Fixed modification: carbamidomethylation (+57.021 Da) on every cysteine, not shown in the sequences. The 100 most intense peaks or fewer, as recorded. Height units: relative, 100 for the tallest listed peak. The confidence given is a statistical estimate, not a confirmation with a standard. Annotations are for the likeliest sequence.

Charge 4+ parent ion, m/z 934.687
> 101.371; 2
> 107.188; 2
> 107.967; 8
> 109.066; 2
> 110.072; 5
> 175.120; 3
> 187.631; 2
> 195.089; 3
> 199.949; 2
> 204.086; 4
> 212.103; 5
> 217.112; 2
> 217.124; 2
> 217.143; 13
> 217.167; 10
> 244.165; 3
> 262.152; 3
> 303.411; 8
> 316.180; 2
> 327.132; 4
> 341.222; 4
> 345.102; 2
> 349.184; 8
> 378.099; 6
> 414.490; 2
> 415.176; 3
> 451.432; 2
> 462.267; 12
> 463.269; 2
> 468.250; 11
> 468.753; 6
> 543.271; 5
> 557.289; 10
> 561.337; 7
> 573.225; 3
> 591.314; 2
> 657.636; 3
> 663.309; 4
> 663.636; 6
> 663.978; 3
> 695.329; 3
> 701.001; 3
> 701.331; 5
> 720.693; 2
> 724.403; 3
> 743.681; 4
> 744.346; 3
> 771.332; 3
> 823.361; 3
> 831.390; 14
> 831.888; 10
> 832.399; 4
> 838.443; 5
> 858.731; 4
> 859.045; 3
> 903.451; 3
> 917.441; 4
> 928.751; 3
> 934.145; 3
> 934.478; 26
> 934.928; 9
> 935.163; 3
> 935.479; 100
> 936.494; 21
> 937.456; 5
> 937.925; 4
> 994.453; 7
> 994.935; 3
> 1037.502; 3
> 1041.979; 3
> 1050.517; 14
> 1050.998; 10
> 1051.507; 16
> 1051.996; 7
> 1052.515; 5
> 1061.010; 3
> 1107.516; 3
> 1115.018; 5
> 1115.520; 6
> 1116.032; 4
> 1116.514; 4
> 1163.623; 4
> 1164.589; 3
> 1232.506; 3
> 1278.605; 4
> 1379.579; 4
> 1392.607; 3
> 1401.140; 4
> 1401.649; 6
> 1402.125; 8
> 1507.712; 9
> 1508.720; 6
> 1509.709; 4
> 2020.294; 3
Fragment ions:
175.12 → y1 +R
262.15 → y2 +S
349.18 → y3 +S
462.27 → y4 +L
561.34 → y5 +V
724.40 → y6 +Y
838.44 → y7 +N
468.25 → y8(2+) +P
1050.52 → y9 +D
1163.62 → y10 +L
1507.71 → y14
195.09 → b2 +HG
415.18 → b4 +GY
543.27 → b5 +K
831.39 → b15(2+)
994.45 → b18(2+) +PDN
663.31 → b18(3+)
1051.00 → b19(2+) +L
701.00 → b19(3+)
1115.02 → b20(2+) +Q
743.68 → b20(3+)
1401.14 → b26(2+)
1041.98 → b19-H2O(2+)
1392.61 → b26-NH3(2+)
212.10 → NP internal
327.13 → NPD internal
110.07 → imm(H)
463.27 → y4 isotope
468.75 → y8(2+) isotope
701.33 → b19(3+) isotope
831.89 → b15(2+) isotope
1051.51 → b19(2+) isotope
1115.52 → b20(2+) isotope
1401.65 → b26(2+) isotope
1508.72 → y14 isotope
Suggested sequence: HGGYKPSD[-18.0106]EHKTDLNPDNLQGGDDLDPNYVLSSR - 30% / HGGYKPSDEHKTD[-18.0106]LNPDNLQGGDDLDPNYVLSSR - 30% / HGGYKPSDEHKT[-18.0106]DLNPDNLQGGDDLDPNYVLSSR - 15% / HGGYKPSDE[-18.0106]HKTDLNPDNLQGGDDLDPNYVLSSR - 10%
Measured neutral mass: 3734.719 Da

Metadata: The sample was sourced from Homo sapiens. Conditions of this sample: material: brain tissue; clinical group: idiopathic Parkinson's disease. Cleaved with trypsin. MS/MS on Q Exactive HF, fragmentation by HCD.